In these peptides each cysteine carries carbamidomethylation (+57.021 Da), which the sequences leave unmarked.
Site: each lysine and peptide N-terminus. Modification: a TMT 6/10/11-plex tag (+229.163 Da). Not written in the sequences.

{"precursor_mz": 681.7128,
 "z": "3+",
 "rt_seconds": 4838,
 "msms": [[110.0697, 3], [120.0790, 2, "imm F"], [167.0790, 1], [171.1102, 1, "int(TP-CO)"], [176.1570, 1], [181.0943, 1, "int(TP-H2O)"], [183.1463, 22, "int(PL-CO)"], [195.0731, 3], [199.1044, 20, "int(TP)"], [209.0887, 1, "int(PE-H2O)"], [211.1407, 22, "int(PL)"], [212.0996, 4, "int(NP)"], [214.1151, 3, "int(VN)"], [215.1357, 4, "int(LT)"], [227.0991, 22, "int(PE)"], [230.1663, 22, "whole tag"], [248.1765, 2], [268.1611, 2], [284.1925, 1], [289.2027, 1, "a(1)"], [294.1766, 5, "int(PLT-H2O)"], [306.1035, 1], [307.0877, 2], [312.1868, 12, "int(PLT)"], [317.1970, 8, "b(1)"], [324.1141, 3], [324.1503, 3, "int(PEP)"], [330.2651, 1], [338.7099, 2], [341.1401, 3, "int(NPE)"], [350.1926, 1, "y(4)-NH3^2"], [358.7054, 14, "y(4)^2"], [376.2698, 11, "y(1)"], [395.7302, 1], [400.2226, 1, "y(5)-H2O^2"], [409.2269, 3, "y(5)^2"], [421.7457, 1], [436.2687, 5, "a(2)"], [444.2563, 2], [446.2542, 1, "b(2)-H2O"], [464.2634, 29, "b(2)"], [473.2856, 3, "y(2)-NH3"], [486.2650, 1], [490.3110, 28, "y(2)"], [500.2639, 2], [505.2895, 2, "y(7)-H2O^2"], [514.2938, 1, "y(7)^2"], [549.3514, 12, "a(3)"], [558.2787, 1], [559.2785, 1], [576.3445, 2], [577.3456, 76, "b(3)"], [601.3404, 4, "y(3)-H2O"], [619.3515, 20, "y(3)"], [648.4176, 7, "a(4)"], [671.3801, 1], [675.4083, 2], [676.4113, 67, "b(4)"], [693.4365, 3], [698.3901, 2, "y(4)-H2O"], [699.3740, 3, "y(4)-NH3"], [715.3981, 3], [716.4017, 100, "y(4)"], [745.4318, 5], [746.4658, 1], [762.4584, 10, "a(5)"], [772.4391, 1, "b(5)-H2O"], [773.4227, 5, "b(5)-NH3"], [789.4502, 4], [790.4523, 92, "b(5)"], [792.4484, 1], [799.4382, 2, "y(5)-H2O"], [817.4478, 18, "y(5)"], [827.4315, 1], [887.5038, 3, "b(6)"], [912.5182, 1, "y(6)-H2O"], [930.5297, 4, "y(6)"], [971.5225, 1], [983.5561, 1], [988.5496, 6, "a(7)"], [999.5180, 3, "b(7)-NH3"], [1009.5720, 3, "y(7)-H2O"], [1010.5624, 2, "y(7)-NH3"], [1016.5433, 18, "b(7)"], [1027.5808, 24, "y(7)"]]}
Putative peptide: SFLVNPEPLTPENK [0.99]
Modified residues: only the fixed ones | Molecular formula: C88[13C]8H153N19[15N]2O27 | Precursor mass error: -14.1 ppm | Matched intensity: 93% | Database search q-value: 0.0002 | Stretches of unproven order: none

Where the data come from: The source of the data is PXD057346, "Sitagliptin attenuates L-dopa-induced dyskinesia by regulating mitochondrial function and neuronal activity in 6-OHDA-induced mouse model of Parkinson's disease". The sample was sourced from Mus musculus. Experimental condition: run type: fraction series; material: striatum; mixed conditions: vehicle + L-dopa and sitagliptin + L-dopa; fraction: fraction 07. Protein cleavage by trypsin. Instrument used: Orbitrap Exploris 240. Fragmentation used: HCD.